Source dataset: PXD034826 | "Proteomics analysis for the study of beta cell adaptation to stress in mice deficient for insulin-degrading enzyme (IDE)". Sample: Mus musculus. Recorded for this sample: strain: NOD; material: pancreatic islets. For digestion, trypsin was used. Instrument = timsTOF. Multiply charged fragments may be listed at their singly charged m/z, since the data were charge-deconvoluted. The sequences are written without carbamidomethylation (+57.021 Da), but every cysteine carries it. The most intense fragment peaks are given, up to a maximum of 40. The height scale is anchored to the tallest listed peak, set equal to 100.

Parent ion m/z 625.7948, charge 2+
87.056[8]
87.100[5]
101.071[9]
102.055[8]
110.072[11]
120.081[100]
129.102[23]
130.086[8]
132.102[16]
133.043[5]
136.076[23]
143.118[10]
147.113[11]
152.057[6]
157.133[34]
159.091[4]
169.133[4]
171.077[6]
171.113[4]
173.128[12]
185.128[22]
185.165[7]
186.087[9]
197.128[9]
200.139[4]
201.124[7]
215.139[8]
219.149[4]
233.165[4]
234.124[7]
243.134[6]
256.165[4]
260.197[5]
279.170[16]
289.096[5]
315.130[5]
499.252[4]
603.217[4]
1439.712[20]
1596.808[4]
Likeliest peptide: AIANECQANFI (99%)
Modified residues: only the fixed ones
Formula: C53H83N15O18S
Error: -0.9 ppm
Intensity explained: 53%
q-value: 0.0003
Order taken from the database: A1-I2, N4-E5, C6-N9
Ions assigned:
120.08	imm(F)
157.13	a2
185.13	b2
132.10	y1
279.17	y2
101.07	imm(Q)
186.09	int AN
87.06	imm(N)
102.06	imm(E)
289.10	int CQ
315.13	int ANE
133.04	imm(C(cam))
256.17	b3
499.25	b5